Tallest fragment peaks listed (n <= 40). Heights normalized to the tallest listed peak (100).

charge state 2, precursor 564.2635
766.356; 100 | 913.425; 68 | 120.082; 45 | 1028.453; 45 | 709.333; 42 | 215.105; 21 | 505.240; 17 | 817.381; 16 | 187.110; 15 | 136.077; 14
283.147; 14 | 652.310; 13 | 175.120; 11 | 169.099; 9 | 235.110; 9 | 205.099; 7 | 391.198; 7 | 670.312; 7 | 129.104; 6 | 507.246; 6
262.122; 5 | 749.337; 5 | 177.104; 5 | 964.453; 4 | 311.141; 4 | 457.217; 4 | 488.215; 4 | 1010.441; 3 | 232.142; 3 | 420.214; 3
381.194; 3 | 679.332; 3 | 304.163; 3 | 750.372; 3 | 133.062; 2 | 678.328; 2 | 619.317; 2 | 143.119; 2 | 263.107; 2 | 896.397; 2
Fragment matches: 175.12 y1, 304.16 y2, 391.20 y3, 505.24 y4, 652.31 y5, 709.33 y6, 766.36 y7, 913.43 y8, 457.22 y8²⁺, 1028.45 y9, 215.11 b2, 488.22 y4-NH3, 896.40 y8-NH3, 1010.44 y9-H2O, 187.11 a2, 177.10 int. FG-CO, 205.10 int. FG, 235.11 int. DF-CO, 262.12 int. FN, 263.11 int. DF, 120.08 imm(F)
First choice: VDFGGFNSER
Match probability: 0.99
Modifications: none
Formula: C49H70N14O17
Theoretical neutral mass: 1126.5043 Da
Precursor mass error: +7.2 ppm
Intensity explained: 80%

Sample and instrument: Protein cleavage by trypsin. The mass spectrometer used was Orbitrap Fusion Lumos, with HCD as the fragmentation method.